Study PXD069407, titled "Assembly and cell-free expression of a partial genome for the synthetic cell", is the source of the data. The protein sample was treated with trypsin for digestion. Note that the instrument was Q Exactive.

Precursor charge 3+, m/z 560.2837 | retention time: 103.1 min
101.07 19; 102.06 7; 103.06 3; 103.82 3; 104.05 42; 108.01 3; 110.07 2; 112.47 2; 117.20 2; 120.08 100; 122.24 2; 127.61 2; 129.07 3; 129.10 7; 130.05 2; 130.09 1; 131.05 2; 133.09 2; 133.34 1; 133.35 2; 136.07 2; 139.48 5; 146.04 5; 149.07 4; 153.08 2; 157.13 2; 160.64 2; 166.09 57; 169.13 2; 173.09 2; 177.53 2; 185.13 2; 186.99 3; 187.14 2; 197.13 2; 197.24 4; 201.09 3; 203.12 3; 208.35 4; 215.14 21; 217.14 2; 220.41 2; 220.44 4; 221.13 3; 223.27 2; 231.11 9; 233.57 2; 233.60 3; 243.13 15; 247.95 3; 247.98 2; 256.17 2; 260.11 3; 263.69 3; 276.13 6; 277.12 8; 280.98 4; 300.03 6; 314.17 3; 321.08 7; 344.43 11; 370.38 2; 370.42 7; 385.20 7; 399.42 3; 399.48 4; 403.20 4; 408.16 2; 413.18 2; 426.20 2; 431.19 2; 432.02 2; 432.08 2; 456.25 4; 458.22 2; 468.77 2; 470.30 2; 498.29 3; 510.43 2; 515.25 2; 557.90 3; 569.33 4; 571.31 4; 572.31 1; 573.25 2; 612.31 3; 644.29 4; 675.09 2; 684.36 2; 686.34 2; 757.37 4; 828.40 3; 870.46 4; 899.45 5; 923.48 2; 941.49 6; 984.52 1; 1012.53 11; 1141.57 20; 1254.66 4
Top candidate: IEAALADKEAELMQF
Confidence: 0.99
Modifications: none | Monoisotopic mass: 1677.8284 Da | Precursor error: +0.5 ppm | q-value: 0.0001 | Protein: Ribosome-recycling factor (frr, P0A807)
Fragment assignments: 166.09 y1, 243.13 b2, 314.17 b3, 385.20 b4, 498.29 b5, 569.33 b6, 684.36 b7, 941.49 b9, 1012.53 b10, 1141.57 b11, 1254.66 b12, 757.37 b14^2, 276.13 y2-H2O, 277.12 y2-NH3, 408.16 y3-NH3, 923.48 b9-H2O, 215.14 a2, 470.30 a5, 157.13 int AL-CO, 173.09 int EA-CO, 185.13 int AL, 201.09 int EA, 256.17 int AAL, 260.11 int MQ, 458.22 int KEAE, 101.07 immonium Q, 102.06 immonium E, 104.05 immonium M, 120.08 immonium F